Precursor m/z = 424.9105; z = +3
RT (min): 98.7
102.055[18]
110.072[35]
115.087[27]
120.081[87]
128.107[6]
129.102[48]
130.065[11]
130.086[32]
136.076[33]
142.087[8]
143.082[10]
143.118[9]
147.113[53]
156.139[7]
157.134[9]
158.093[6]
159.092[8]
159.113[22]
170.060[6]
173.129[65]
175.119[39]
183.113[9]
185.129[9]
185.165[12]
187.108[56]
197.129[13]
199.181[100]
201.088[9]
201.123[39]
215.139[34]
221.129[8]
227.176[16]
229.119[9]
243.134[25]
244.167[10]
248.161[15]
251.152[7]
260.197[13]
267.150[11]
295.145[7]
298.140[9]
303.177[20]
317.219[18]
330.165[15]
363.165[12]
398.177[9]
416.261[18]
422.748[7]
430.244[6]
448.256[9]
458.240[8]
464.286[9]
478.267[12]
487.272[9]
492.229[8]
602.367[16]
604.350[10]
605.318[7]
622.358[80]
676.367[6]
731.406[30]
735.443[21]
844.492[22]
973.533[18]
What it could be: {"VSIELEK[Carboxymethyl]LGAR": "moderate, 75%"}
Measured neutral mass: 1271.710 Da
Interpreted peaks:
b2: 187.108
y1: 175.119
y6: 731.406
y7: 844.492
a2: 159.113
y3: 303.177
y8: 973.533
y4: 416.261
immonium E: 102.055
y5: 602.367
int. SIE: 330.165
y8-H2O(2+): 478.267
y8(2+): 487.272
y7(2+): 422.748
y1-NH3: 158.093

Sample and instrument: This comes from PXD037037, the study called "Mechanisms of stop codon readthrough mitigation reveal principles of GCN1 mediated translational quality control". The study covers Caenorhabditis elegans and Homo sapiens. Digest: trypsin. The fragmentation method was HCD, and the measurements were made on Q Exactive HF.